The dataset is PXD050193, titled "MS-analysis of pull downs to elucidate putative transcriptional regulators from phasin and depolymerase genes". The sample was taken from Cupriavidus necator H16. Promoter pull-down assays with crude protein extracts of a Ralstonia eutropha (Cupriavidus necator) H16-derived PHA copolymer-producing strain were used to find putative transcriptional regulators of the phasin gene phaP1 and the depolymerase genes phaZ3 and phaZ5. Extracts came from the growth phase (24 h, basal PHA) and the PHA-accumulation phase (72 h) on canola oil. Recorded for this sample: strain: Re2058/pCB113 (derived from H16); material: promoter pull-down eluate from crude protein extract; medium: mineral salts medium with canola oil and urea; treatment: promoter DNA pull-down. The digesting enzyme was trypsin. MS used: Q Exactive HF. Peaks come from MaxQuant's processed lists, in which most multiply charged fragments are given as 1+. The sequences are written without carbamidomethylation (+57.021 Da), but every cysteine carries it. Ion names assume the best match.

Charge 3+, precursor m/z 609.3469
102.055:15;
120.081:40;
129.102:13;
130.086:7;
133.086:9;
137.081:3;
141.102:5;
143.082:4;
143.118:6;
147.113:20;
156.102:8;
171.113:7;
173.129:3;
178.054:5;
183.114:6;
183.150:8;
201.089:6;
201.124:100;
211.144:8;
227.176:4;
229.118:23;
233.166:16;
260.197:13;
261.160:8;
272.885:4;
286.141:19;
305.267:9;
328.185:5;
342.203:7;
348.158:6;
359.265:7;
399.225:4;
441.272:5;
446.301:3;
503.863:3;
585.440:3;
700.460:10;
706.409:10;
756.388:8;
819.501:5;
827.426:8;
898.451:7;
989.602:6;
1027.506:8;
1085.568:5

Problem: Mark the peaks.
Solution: 147.113 is y1, 260.197 is y2, 359.265 is y3, 700.460 is y6, 229.118 is b2, 756.388 is b6, 827.426 is b7, 1027.506 is b9, 129.102 is y1-H2O, 130.086 is y1-NH3, 201.124 is a2, 143.082 is int. AA, 201.089 is int. EA, 227.176 is int. LL, 328.185 is int. VDL, 342.203 is int. DLL, 441.272 is int. VDLL, 102.055 is imm E

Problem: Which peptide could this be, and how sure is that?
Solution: DIERLEAAEVDLLVLK (confidence 0.99)

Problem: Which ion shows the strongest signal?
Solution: The peak at m/z 201.124 is assigned to a2, which represents the first 2 residues (DI), charge 1+, minus CO.

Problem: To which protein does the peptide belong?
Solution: Large ribosomal subunit protein uL15 (rplO, Q0K638), residues 81 to 96.